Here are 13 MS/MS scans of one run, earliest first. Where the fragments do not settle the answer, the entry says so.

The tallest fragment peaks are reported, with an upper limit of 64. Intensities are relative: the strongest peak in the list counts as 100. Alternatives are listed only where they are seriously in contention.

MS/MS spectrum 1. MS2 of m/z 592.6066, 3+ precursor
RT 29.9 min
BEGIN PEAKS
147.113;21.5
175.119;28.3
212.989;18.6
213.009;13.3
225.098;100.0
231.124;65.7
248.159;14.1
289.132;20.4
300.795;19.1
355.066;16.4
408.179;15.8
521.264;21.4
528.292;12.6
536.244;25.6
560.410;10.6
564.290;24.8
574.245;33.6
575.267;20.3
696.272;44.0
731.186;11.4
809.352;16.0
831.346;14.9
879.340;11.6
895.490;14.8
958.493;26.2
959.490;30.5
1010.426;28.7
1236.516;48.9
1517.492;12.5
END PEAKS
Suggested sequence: IC[+57.0215]KHPESNLC[+57.0215]C[+57.0215]QTK as its M+1 isotope [99%]
Molecular formula: C71H119N23O24S3 | Share of listed intensity explained: 32% | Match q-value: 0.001 | Order taken from the database: C2-H4, P5-E6, S7-N8, C11-Q12
Peak annotations: 147.113 [y(1)+] | 248.159 [y(2)+] | 521.264 [b(4)-H2O+] | 536.244 [y(4)+] | 696.272 [y(5)+] | 809.352 [y(6)+] | 831.346 [y(13)++] | 1010.426 [y(8)+] | 1236.516 [y(10)+]

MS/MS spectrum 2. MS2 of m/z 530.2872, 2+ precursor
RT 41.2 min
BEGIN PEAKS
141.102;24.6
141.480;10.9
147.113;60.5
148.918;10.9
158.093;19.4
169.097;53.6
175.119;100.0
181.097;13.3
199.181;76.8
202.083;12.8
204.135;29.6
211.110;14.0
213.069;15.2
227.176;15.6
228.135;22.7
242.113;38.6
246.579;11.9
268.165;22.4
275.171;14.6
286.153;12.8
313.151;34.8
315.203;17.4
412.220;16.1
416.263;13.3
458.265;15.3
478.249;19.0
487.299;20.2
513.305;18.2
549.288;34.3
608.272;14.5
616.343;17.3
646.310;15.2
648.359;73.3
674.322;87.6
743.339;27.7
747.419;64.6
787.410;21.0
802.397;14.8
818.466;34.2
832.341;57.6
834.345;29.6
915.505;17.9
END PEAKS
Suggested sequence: SGPAVVATTEK [99%]
Molecular formula: C45H78N12O17 | Share of listed intensity explained: 35% | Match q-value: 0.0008 | Order taken from the database: S1-G2, T8-E10
Peak annotations: 147.113 [y(1)+] | 242.113 [b(3)+] | 268.165 [int. PAV] | 313.151 [b(4)+] | 412.220 [b(5)+] | 458.265 [y(9)++] | 478.249 [y(4)+] | 549.288 [y(5)+] | 648.359 [y(6)+] | 747.419 [y(7)+] | 818.466 [y(8)+] | 915.505 [y(9)+]

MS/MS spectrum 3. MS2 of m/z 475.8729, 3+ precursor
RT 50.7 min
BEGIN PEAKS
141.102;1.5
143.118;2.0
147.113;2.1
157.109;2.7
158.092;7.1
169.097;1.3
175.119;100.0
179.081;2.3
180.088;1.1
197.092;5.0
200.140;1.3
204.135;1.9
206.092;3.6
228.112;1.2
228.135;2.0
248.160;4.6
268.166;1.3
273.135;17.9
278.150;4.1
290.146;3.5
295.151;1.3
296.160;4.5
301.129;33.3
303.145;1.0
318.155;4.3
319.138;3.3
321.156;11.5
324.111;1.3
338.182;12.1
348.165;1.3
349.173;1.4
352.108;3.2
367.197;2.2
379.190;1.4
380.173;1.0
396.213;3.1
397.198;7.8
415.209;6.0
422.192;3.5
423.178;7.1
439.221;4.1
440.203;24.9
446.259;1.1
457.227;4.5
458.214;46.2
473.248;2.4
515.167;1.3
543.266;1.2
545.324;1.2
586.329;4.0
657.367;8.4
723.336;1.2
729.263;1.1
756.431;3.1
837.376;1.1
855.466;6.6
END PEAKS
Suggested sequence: C[+39.9949]AHYVDGPHC[+57.0215]VK [30%]; else other [70%]
Peak annotations: 147.113 [y(1)+] | 324.111 [a(3)+] | 349.173 [y(6)++] | 352.108 [b(3)+] | 515.167 [b(4)+] | 543.266 [y(4)+] | 729.263 [b(6)+]

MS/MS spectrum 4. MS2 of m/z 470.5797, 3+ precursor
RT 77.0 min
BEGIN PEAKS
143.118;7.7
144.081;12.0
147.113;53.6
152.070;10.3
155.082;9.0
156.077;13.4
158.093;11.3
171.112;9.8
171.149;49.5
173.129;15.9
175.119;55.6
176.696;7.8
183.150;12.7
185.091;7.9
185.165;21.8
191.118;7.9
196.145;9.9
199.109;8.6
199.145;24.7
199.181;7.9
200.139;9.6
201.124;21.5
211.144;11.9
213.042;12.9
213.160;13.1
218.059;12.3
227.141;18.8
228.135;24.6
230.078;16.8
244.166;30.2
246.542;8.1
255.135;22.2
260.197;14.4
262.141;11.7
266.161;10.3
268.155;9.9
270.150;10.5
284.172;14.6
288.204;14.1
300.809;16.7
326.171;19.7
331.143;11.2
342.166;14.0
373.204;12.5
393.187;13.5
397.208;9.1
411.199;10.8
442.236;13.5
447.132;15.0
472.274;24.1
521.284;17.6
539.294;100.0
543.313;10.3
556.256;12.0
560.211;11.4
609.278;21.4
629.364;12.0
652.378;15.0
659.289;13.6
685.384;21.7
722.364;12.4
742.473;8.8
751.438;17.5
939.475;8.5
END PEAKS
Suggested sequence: NN[+0.9840]GC[+57.0215]LVVLPGTHK [70%]; else N[+0.9840]NGC[+57.0215]LVVLPGTHK [30%]
From protein: Phytanoyl-CoA dioxygenase, peroxisomal (Phyh, P57093) | Organism: Rattus norvegicus
Peak annotations (top candidate): 147.113 [y(1)+] | 230.078 [b(2)+] | 266.161 [y(2)-H2O+] | 270.150 [y(5)++] | 284.172 [y(2)+] | 331.143 [int. GC[+57.0215]L] | 393.187 [int. PGTH] | 442.236 [y(4)+] | 447.132 [b(4)+] | 521.284 [y(5)-H2O+] | 539.294 [y(5)+] | 560.211 [b(5)+] | 652.378 [y(6)+] | 659.289 [b(6)+] | 751.438 [y(7)+]

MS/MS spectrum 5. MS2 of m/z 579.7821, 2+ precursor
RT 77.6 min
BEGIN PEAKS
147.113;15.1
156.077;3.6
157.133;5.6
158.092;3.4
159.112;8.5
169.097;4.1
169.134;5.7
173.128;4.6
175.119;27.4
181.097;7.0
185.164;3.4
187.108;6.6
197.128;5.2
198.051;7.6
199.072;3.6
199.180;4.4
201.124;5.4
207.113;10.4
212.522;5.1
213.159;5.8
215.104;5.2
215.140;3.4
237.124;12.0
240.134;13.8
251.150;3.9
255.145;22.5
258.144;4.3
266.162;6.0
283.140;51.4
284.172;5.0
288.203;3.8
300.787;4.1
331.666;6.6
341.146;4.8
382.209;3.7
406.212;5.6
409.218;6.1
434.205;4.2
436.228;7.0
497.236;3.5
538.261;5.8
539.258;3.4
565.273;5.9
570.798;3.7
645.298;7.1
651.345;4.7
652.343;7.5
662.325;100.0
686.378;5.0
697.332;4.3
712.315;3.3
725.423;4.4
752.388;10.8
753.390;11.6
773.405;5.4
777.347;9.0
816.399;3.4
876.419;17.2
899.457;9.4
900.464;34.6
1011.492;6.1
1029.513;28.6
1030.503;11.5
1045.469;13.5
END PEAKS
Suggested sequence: QMFTNDFKK [50%]; else other [50%]
Peak annotations: 147.113 [y(1)+] | 651.345 [y(5)+] | 752.388 [y(6)+] | 899.457 [y(7)+] | 1030.503 [y(8)+]

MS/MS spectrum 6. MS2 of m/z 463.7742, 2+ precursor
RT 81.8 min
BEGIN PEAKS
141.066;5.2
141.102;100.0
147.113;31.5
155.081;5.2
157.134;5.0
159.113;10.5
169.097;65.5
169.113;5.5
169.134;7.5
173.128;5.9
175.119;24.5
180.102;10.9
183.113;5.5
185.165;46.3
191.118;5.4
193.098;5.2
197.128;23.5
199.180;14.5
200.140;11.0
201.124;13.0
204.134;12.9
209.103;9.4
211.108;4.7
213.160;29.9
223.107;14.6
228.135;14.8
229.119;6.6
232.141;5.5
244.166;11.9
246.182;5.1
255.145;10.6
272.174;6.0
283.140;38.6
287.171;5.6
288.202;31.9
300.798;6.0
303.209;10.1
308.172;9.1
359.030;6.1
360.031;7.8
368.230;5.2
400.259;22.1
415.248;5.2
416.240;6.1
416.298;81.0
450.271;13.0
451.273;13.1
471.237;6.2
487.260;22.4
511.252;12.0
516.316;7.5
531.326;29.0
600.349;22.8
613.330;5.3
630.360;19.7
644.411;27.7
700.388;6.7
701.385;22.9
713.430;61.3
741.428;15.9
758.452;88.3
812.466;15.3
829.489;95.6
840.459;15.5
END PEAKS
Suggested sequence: PANLDLRK [99%]
Molecular formula: C40H71N13O12 | Share of listed intensity explained: 52% | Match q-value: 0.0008 | From protein: Carbamoyl-phosphate synthase [ammonia], mitochondrial (Cps1, P07756) | Organism: Rattus norvegicus | Order taken from the database: L6-R7
Peak annotations: 141.102 [a(2)+] | 147.113 [y(1)+] | 169.097 [b(2)+] | 200.140 [int. NL-CO] | 201.124 [int. LD-CO] | 228.135 [int. NL] | 229.119 [int. LD] | 255.145 [a(3)+] | 283.140 [b(3)+] | 415.248 [y(7)++] | 416.298 [y(3)+] | 511.252 [b(5)+] | 531.326 [y(4)+] | 644.411 [y(5)+] | 741.428 [y(6)-NH3+] | 758.452 [y(6)+] | 812.466 [y(7)-NH3+] | 829.489 [y(7)+]

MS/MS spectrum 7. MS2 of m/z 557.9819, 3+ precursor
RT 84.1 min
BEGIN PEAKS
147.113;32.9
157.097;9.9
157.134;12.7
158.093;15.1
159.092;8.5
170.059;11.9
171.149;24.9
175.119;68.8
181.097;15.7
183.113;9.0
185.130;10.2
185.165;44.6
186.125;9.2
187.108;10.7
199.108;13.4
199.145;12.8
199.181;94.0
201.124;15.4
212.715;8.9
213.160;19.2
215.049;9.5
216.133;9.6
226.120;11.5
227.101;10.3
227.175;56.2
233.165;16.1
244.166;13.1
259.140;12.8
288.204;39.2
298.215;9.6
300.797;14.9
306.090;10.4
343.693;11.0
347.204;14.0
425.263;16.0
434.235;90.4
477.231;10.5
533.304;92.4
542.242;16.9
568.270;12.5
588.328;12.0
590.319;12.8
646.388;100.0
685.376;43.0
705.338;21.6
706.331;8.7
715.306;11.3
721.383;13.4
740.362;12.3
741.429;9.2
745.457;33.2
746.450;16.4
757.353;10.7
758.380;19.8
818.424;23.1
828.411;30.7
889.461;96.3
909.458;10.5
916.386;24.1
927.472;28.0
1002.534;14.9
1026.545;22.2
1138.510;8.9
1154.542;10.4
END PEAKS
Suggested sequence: IAGASRIIAIDINSEK as its M+1 isotope [90%]
Molecular formula: C72H127N21O24 | Share of listed intensity explained: 15% | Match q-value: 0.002 | From protein: All-trans-retinol dehydrogenase [NAD(+)] ADH4 (Adh4, Q64563) | Organism: Rattus norvegicus | Order taken from the database: I1-A2, G3-I7, N13-E15
Peak annotations: 147.113 [y(1)+] | 157.134 [a(2)+] | 185.130 [b(2)+] | 477.231 [y(4)+] | 590.319 [y(5)+] | 705.338 [y(6)+] | 818.424 [y(7)+] | 889.461 [y(8)+] | 1002.534 [y(9)+]

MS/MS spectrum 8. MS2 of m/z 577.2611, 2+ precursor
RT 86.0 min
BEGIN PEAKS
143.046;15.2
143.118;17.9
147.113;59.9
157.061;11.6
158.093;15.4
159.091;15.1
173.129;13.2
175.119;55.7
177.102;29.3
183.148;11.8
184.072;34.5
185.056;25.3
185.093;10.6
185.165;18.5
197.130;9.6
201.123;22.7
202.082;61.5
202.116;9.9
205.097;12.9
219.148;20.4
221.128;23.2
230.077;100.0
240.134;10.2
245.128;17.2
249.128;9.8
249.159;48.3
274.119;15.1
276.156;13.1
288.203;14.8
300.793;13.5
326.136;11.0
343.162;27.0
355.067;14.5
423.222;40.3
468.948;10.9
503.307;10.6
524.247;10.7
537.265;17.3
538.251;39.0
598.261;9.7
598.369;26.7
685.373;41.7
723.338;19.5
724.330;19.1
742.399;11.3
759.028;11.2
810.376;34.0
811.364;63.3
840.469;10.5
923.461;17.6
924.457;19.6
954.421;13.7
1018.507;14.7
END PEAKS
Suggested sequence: NDISWN[+0.9840]FEK [98%]
Molecular formula: C52H72N12O18 | Share of listed intensity explained: 37% | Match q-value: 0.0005 | From protein: Glutathione peroxidase 1 (Gpx1, P04041) | Organism: Rattus norvegicus | Order taken from the database: N1-D2
Peak annotations: 147.113 [y(1)+] | 159.091 [imm. W] | 202.082 [a(2)+] | 230.077 [b(2)+] | 276.156 [y(2)+] | 326.136 [b(3)-NH3+] | 343.162 [b(3)+] | 423.222 [y(3)+] | 538.251 [y(4)+] | 598.261 [b(5)-H2O+] | 724.330 [y(5)+] | 811.364 [y(6)+]

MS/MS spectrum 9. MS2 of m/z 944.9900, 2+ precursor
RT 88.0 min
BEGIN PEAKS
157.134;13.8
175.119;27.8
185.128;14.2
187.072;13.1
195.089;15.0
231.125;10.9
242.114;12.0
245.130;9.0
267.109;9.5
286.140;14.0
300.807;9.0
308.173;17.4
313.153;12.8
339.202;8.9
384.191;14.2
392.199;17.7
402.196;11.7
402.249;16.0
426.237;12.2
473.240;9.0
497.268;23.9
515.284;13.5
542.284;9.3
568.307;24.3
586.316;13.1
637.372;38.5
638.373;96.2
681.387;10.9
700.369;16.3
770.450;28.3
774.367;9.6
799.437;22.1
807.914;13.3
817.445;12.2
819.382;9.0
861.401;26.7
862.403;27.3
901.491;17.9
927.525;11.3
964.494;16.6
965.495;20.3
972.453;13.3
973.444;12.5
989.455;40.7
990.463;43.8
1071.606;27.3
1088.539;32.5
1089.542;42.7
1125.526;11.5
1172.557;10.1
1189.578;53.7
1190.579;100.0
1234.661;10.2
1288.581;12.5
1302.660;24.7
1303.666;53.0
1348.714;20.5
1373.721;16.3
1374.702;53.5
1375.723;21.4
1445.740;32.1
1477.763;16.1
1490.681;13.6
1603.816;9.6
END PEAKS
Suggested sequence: ALTGTAALTVQ[+0.9840]SQEDNLR [55%]; else ALTGTAALTVQSQ[+0.9840]EDNLR [35%]
From protein: Leukotriene A-4 hydrolase (Lta4h, P30349) | Organism: Rattus norvegicus
Peak annotations (top candidate): 157.134 [a(2)+] | 175.119 [y(1)+] | 185.128 [b(2)+] | 402.249 [y(3)+] | 426.237 [b(5)-H2O+] | 497.268 [b(6)-H2O+] | 515.284 [b(6)+] | 568.307 [b(7)-H2O+] | 586.316 [b(7)+] | 681.387 [b(8)-H2O+] | 774.367 [y(6)+] | 861.401 [y(7)+] | 862.403 [y(7)+ isotope] | 972.453 [y(8)-H2O+] | 973.444 [y(8)-NH3+] | 990.463 [y(8)+] | 1089.542 [y(9)+] | 1172.557 [y(10)-H2O+] | 1190.579 [y(10)+] | 1303.666 [y(11)+] | 1374.702 [y(12)+] | 1445.740 [y(13)+] | 1603.816 [y(15)+]

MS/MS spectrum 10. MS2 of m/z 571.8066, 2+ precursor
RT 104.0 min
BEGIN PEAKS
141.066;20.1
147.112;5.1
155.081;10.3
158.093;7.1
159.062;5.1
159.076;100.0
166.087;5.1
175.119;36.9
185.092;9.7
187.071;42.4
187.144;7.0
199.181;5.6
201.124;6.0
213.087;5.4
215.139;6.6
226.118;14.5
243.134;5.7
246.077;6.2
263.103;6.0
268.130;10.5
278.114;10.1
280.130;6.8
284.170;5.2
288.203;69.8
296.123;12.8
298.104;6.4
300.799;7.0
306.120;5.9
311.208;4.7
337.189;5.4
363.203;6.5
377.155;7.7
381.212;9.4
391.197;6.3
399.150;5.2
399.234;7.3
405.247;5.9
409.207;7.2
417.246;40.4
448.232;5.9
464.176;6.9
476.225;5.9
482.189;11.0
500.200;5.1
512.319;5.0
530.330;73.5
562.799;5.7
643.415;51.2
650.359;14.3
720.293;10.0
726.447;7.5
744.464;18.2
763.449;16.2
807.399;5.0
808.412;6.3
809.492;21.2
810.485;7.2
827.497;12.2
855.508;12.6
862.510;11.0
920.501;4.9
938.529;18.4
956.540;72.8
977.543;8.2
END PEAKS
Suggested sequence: DAET[-18.0106]TLLELR [80%]; else DAETT[-18.0106]LLELR [5%]
From protein: Keratin, type I cytoskeletal 18 (Krt18, Q5BJY9) | Organism: Rattus norvegicus
Peak annotations (top candidate): 158.093 [y(1)-NH3+] | 159.076 [a(2)+] | 175.119 [y(1)+] | 185.092 [int. T[-18.0106]T] | 187.071 [b(2)+] | 187.144 [int. TL-CO] | 213.087 [int. ET[-18.0106]] | 215.139 [int. TL] | 243.134 [int. LE] | 288.203 [y(2)+] | 298.104 [b(3)-H2O+] | 399.150 [b(4)+] | 399.234 [y(3)-H2O+] | 405.247 [y(7)-H2O++] | 417.246 [y(3)+] | 482.189 [b(5)-H2O+] | 500.200 [b(5)+] | 512.319 [y(4)-H2O+] | 530.330 [y(4)+] | 562.799 [p-H2O++] | 643.415 [y(5)+] | 726.447 [y(6)-H2O+] | 744.464 [y(6)+] | 809.492 [y(7)-H2O+] | 827.497 [y(7)+] | 938.529 [y(8)-H2O+] | 956.540 [y(8)+]

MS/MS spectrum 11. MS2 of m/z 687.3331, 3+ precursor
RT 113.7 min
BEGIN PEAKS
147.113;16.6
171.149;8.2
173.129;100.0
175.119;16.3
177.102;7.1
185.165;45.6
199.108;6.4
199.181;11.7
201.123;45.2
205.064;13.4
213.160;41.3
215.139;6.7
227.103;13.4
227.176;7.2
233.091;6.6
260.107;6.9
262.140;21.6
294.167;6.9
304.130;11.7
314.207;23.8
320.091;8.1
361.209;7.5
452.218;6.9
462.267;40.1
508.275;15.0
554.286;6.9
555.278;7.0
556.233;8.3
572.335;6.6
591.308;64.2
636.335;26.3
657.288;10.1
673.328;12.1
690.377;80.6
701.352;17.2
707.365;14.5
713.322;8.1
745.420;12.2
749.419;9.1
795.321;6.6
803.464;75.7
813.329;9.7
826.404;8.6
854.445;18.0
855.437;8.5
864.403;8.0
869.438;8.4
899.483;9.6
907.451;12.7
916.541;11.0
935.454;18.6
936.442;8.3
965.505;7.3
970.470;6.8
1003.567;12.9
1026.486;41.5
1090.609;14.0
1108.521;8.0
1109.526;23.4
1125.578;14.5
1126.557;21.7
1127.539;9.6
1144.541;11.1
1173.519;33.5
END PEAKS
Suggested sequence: unassigned

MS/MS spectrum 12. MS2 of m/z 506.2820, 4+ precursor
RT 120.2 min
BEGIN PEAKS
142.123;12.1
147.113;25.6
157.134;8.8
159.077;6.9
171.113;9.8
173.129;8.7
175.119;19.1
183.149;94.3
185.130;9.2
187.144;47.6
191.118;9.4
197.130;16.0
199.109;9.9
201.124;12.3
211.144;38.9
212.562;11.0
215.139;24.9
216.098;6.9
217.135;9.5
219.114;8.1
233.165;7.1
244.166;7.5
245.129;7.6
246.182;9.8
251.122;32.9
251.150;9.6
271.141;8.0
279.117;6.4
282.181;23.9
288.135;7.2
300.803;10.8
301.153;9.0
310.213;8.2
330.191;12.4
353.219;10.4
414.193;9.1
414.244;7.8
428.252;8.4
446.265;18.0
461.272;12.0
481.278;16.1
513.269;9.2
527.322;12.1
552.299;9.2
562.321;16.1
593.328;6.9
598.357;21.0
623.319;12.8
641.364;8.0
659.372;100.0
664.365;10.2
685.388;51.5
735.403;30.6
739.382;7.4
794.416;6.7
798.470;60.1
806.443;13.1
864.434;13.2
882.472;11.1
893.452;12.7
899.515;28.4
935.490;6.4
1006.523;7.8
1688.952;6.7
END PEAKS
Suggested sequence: PIAAQLDKEHLFPTSQVK [99%]
Molecular formula: C92H148N24O27 | Share of listed intensity explained: 37% | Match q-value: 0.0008 | From protein: Short-chain specific acyl-CoA dehydrogenase, mitochondrial (Acads, P15651) | Organism: Rattus norvegicus | Order taken from the database: P1-I2, L6-H10, S15-Q16
Peak annotations: 147.113 [y(1)+] | 183.149 [a(2)+] | 211.144 [b(2)+] | 246.182 [y(2)+] | 271.141 [int. AAQ] | 282.181 [b(3)+] | 330.191 [y(6)++] | 353.219 [b(4)+] | 461.272 [y(4)+] | 481.278 [b(5)+] | 513.269 [int. PTSQV] | 552.299 [b(10)++] | 562.321 [y(5)+] | 641.364 [y(6)-H2O+] | 659.372 [y(6)+] | 806.443 [y(7)+]

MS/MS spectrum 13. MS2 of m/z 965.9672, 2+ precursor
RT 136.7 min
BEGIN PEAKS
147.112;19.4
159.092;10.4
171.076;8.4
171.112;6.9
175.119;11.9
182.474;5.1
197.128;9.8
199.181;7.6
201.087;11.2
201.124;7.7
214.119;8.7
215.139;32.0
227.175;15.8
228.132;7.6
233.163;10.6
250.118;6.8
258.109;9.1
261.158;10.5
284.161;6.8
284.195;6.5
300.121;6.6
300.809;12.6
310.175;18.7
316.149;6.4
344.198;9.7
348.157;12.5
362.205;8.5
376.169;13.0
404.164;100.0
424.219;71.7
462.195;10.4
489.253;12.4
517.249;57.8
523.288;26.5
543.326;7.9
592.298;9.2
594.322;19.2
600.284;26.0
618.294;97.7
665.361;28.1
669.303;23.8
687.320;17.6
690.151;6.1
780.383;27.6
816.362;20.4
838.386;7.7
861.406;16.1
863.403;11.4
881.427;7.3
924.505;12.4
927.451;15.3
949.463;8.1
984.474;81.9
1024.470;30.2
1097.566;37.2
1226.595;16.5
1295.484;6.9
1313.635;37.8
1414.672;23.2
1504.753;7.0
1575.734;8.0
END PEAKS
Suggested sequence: C[+39.9949]LFLTSELGFDAAVNYK [70%]; else other [30%]
Peak annotations: 147.112 [y(1)+] | 171.112 [int. LG] | 197.128 [int. LT-H2O] | 214.119 [int. VN] | 215.139 [int. LT] | 233.163 [int. LF-CO] | 258.109 [int. DAA] | 261.158 [int. LF] | 310.175 [y(2)+] | 344.198 [int. FLT-H2O] | 362.205 [int. FLT] | 376.169 [a(3)+] | 404.164 [b(3)+] | 424.219 [y(3)+] | 489.253 [a(4)+] | 517.249 [b(4)+] | 523.288 [y(4)+] | 594.322 [y(5)+] | 600.284 [b(5)-H2O+] | 618.294 [b(5)+] | 665.361 [y(6)+] | 687.320 [b(6)-H2O+] | 780.383 [y(7)+] | 816.362 [b(7)-H2O+] | 927.451 [y(8)+] | 984.474 [y(9)+] | 1097.566 [y(10)+] | 1226.595 [y(11)+] | 1313.635 [y(12)+] | 1414.672 [y(13)+]

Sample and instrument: Species sampled: Rattus norvegicus. Cleavage enzyme: trypsin. Measured on Q Exactive (HCD).